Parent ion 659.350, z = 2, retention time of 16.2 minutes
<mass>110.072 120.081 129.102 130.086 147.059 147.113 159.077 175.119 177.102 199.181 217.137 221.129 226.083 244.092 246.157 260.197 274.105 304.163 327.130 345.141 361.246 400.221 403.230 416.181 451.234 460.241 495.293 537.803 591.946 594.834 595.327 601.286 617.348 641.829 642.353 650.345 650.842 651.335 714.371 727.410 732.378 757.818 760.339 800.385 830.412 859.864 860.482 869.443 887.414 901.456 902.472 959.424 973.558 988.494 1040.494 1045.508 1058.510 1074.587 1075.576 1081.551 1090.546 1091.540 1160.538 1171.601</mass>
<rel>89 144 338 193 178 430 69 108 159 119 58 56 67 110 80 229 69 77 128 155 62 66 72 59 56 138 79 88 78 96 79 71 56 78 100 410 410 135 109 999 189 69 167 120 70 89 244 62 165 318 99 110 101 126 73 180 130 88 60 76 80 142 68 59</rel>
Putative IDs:
#1 ENTLKDEEVIK 99%
Chemical formula: C56H96N14O22
Calculated mass: 1316.6824 Da
Bonds covered: 9 of 10
Taxon: Cellulophaga lytica
Precursor neutral mass: 1316.685 Da
Order taken from the database: none
Fragment annotation: 147.113 is y1 | 650.345 is parent-18^2 | 650.842 is parent-17^2 | 129.102 is y1-18 | 860.482 is y7 | 260.197 is y2 | 130.086 is y1-17 | 732.378 is y6 | 345.141 is b3 | 1058.510 is b9 | 327.130 is b3-18 | 244.092 is b2 | 959.424 is b8 | 714.371 is y6-18 | 973.558 is y8 | 594.834 is y10^2 | 1074.587 is y9 | 537.803 is y9^2 | 1040.494 is b9-18 | 226.083 is b2-18 | 1171.601 is b10 | 617.348 is y5

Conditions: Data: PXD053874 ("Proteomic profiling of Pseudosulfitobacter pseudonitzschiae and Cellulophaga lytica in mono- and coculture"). Species listed for the study: Cellulophaga lytica and Pseudosulfitobacter pseudonitzschiae. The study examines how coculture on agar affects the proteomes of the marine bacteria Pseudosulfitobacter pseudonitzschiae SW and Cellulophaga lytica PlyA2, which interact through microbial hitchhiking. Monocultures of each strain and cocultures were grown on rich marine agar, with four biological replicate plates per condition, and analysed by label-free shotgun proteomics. The sample: material: cells from agar colonies; medium: RMAR agar (1.2% agar). Proteins were cut into peptides with trypsin. The mass spectrometer used was Orbitrap Exploris 480, with HCD as the fragmentation method.